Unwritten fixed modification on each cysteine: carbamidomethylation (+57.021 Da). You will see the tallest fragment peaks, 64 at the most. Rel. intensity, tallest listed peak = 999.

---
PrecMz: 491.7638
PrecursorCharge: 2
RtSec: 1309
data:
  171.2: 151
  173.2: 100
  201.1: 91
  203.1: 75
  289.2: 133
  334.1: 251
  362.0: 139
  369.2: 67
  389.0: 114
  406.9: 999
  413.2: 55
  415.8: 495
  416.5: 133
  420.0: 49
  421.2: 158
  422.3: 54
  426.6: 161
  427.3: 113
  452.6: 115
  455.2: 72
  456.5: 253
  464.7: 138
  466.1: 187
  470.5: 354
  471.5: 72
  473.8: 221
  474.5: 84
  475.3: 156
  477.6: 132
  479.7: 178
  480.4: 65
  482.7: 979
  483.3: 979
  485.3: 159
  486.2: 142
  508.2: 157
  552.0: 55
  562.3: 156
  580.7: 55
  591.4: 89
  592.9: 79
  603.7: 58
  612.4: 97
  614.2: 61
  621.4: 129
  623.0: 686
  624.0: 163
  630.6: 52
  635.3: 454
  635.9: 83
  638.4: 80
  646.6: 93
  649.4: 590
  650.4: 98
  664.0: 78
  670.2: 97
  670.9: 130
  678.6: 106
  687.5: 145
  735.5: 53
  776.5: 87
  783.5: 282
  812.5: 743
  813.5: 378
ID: GLYSSLNTK (very strong)
PTMs: none
Formula: C43H71N11O15
Monoisotopic mass: 981.5131 Da
Mass error: -0.1 ppm
Intensity explained: 39%
Bonds covered: 6 of 8
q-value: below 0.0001
Ions assigned: {"y4": 475.3, "y5": 562.3, "y6": 649.4, "y7": 812.5, "y7++": 406.9, "b2": 171.2, "b3": 334.1, "b4": 421.2, "b5": 508.2, "b6": 621.4, "b7": 735.5, "p-H2O++": 482.7, "b4 isotope": 422.3, "y6 isotope": 650.4, "y7 isotope": 813.5}

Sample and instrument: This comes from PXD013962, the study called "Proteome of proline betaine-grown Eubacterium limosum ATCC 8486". This one is from Eubacterium limosum. Conditions of this sample: strain: ATCC 8486; material: cells; medium: defined medium with 50 mM proline betaine; treatment: growth substrate proline betaine. The peptides come from proteins digested with trypsin. Spectrometer: Orbitrap Fusion. The fragment scans are low resolution (about ±0.5 m/z).